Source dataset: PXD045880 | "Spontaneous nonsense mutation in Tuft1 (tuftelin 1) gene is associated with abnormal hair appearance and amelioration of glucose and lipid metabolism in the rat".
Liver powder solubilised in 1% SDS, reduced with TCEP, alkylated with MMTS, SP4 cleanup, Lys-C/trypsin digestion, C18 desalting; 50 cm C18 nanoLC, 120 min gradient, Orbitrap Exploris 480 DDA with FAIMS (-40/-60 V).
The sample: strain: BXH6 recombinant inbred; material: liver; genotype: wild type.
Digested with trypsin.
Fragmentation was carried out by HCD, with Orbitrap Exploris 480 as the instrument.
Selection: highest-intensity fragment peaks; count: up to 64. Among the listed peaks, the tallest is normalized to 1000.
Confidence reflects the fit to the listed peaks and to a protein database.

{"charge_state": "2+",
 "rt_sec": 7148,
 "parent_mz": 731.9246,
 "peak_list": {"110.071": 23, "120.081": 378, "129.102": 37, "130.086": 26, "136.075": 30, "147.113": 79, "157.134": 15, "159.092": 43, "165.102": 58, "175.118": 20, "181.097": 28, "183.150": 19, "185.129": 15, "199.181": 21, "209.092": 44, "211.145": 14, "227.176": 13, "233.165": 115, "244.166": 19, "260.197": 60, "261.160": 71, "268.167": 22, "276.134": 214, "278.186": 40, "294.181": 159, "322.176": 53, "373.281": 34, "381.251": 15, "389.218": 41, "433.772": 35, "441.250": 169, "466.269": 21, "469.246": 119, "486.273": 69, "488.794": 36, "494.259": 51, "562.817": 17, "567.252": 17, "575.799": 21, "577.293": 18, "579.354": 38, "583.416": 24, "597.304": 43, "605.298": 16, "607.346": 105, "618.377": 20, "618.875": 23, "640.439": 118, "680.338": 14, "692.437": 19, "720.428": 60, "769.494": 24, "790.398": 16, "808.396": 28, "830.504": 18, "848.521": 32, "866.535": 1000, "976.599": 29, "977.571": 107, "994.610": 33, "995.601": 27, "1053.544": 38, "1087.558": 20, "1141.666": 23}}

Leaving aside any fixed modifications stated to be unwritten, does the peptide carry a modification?
Yes. To be listed: cyclisation to pyroglutamate on the N-terminus.

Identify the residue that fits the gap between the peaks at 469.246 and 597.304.
The spacing comes out at 128.058. That corresponds to glutamine (Q), residue mass 128.059.

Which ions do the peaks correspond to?
147.113  y(1)
260.197  y(2)
373.281  y(3)
583.416  y(5)
640.439  y(6)
866.535  y(8)
433.772  y(8)++
1141.666  y(10)
209.092  b(2)
322.176  b(3)
469.246  b(4)
597.304  b(5)
129.102  y(1)-H2O
130.086  y(1)-NH3
848.521  y(8)-H2O
977.571  y(9)-NH3
488.794  y(9)-H2O++
562.817  y(10)-NH3++
618.875  y(11)-H2O++
181.097  a(2)
294.181  a(3)
441.250  a(4)
183.150  int. PI-CO
199.181  int. II-CO
211.145  int. PI
227.176  int. II
233.165  int. IF-CO
261.160  int. IF
268.167  int. GPI
276.134  int. FQ
381.251  int. GPII
389.218  int. IFQ
486.273  int. PIFQ
494.259  int. PEGPI
607.346  int. PEGPII
120.081  immonium F

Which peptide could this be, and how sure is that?
[Gln->pyro-Glu]-QPIFQPEGPIILK 0.99

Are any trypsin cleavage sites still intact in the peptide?
Missed cleavages: none.

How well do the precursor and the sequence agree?
Calculated m/z: 731.9189; error: +7.9 ppm.

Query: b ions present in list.
b2, b3, b4 and b5.

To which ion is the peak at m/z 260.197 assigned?
The ion observed at m/z 260.197 is y(2). It represents the last 2 residues (LK), charge 1+.